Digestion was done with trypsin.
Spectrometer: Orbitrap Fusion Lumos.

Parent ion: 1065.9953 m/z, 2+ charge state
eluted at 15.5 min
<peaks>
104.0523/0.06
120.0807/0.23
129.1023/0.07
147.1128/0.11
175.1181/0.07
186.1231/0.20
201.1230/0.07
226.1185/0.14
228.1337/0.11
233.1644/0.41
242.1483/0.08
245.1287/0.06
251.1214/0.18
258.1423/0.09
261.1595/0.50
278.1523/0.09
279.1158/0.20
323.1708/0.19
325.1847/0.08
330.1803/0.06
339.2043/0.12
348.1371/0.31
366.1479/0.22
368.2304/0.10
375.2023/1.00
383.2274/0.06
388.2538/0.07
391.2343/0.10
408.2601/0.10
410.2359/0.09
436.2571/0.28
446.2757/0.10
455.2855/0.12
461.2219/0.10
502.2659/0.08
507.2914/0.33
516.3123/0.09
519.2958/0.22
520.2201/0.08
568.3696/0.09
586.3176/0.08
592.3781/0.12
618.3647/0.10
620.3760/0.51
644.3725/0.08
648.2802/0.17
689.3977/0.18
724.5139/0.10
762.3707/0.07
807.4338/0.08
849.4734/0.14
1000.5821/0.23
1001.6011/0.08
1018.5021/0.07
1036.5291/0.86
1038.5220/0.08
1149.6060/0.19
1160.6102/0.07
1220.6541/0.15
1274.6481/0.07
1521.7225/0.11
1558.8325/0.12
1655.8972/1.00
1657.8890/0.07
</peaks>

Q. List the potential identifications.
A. MFSLMC(cam)SNC(cam)PTLAVQLMK (confidence 99%)

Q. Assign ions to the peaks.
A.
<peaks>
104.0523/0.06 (imm M)
120.0807/0.23 (imm F)
129.1023/0.07 (y1-H2O)
147.1128/0.11 (y1)
175.1181/0.07 (unknown)
186.1231/0.20 (unknown)
201.1230/0.07 (unknown)
226.1185/0.14 (unknown)
228.1337/0.11 (unknown)
233.1644/0.41 (unknown)
242.1483/0.08 (unknown)
245.1287/0.06 (unknown)
251.1214/0.18 (a2)
258.1423/0.09 (unknown)
261.1595/0.50 (unknown)
278.1523/0.09 (y2)
279.1158/0.20 (b2)
323.1708/0.19 (unknown)
325.1847/0.08 (unknown)
330.1803/0.06 (unknown)
339.2043/0.12 (unknown)
348.1371/0.31 (b3-H2O)
366.1479/0.22 (b3)
368.2304/0.10 (unknown)
375.2023/1.00 (unknown)
383.2274/0.06 (int PTLA)
388.2538/0.07 (unknown)
391.2343/0.10 (y3)
408.2601/0.10 (unknown)
410.2359/0.09 (unknown)
436.2571/0.28 (unknown)
446.2757/0.10 (unknown)
455.2855/0.12 (unknown)
461.2219/0.10 (b4-H2O)
502.2659/0.08 (y4-NH3)
507.2914/0.33 (unknown)
516.3123/0.09 (unknown)
519.2958/0.22 (y4)
520.2201/0.08 (unknown)
568.3696/0.09 (unknown)
586.3176/0.08 (unknown)
592.3781/0.12 (unknown)
618.3647/0.10 (y5)
620.3760/0.51 (unknown)
644.3725/0.08 (unknown)
648.2802/0.17 (unknown)
689.3977/0.18 (y6)
724.5139/0.10 (unknown)
762.3707/0.07 (unknown)
807.4338/0.08 (unknown)
849.4734/0.14 (unknown)
1000.5821/0.23 (y9)
1001.6011/0.08 (unknown)
1018.5021/0.07 (unknown)
1036.5291/0.86 (unknown)
1038.5220/0.08 (unknown)
1149.6060/0.19 (unknown)
1160.6102/0.07 (y10)
1220.6541/0.15 (unknown)
1274.6481/0.07 (y11)
1521.7225/0.11 (y13)
1558.8325/0.12 (unknown)
1655.8972/1.00 (unknown)
1657.8890/0.07 (unknown)
</peaks>

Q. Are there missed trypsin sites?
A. None present.

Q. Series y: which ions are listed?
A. y1, y2, y3, y4, y5, y6, y9, y10, y11 and y13.

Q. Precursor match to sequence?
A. Error in ppm: -2.0 (calculated m/z 1065.9975).